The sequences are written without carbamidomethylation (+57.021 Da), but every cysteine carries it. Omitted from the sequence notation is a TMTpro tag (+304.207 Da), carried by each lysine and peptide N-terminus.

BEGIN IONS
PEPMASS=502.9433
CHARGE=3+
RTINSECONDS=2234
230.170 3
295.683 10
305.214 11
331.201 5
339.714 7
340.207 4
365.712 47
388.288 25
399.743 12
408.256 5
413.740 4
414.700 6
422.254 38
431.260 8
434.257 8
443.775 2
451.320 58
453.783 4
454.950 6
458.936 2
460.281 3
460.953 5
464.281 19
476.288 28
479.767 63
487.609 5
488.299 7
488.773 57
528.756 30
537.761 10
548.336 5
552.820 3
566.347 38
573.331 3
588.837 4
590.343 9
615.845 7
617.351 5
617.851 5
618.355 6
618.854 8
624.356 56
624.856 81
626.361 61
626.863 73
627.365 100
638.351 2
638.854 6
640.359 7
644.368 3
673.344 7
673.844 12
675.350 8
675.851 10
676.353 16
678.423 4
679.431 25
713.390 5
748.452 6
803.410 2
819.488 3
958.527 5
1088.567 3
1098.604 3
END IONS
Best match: ERAS(+79.97)LDK
Reliability: 0.99
Mods: phosphorylation on S4
Elemental formula: C49[13C]14H110N13[15N]4O22P
Precursor mass error: -1.3 ppm
Share of listed intensity explained: 34%
Bond coverage: 6 of 6
Organism: Mus musculus
Residues whose order the peaks leave open: none
Labelled peaks:
ion	m/z
y1	451.320
y2	566.347
y3	679.431
b1	434.257
b2 2+	295.683
b3 2+	331.201
b4 2+	414.700
b6 2+	528.756
y2-H2O	548.336
y4-H3PO4	748.452
y5-H3PO4	819.488
y6-H3PO4 2+	488.299
b2-NH3	573.331
b3-NH3	644.368
b4-H3PO4 2+	365.712
b5-H3PO4 2+	422.254
b6-H3PO4	958.527
b6-H3PO4 2+	479.767
tag ion	305.214

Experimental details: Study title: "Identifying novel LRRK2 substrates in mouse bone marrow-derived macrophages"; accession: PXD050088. Origin (species): Mus musculus. Sample details: material: bone marrow-derived macrophages. Digestion was done with trypsin. Fragmentation was carried out by CID, with Orbitrap Eclipse as the instrument.